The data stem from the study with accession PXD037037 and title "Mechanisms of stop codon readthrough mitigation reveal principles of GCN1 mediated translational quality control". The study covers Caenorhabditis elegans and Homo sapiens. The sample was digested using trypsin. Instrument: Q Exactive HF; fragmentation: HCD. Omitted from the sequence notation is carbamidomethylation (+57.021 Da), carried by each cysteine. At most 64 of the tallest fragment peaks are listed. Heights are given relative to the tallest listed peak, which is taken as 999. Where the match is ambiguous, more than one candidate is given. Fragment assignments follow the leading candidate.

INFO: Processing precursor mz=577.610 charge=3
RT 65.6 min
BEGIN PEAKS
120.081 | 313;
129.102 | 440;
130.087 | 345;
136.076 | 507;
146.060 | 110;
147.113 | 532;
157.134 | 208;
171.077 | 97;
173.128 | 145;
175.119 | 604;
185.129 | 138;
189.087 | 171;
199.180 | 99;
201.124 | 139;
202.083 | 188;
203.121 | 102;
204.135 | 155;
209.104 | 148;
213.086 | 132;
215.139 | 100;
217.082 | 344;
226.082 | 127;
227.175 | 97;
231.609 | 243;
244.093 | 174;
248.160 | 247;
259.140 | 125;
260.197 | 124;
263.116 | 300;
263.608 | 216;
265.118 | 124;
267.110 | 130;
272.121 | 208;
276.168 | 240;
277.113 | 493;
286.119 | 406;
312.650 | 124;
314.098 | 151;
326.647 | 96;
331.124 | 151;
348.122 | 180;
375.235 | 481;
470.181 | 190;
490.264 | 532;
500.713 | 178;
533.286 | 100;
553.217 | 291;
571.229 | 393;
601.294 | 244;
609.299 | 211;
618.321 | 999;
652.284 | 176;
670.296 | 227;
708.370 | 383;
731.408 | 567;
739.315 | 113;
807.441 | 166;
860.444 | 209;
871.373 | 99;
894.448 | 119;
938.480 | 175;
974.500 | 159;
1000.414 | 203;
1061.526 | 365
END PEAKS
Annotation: 173.128 (int(TV-CO)) | 175.119 (y1) | 201.124 (int(TV)) | 202.083 (int(SN)) | 209.104 (b2) | 226.082 (int(NE-H2O)) | 244.093 (int(NE)) | 259.140 (y2-NH3) | 276.168 (y2) | 277.113 (b5-H2O^2+) | 286.119 (b5^2+) | 326.647 (b6-H2O^2+) | 331.124 (int(SNE)) | 375.235 (y3) | 470.181 (b4) | 490.264 (y4) | 500.713 (b9^2+) | 553.217 (b5-H2O) | 571.229 (b5) | 601.294 (y5-NH3) | 618.321 (y5) | 652.284 (b6-H2O) | 670.296 (b6) | 731.408 (y6) | 739.315 (b7-H2O) | 860.444 (y7) | 871.373 (b8) | 974.500 (y8) | 1000.414 (b9) | 1061.526 (y9)
Proposed peptide: HAM(ox)NTVSNELQDVTR [0.99]
Mods: oxidation on M3 | Elemental formula: C69H115N23O27S | Monoisotopic mass: 1729.8053 Da | Share of listed intensity explained: 54% | Backbone bonds with an ion: 12 of 14 | Stretches of unproven order: H1-A2, M3-N4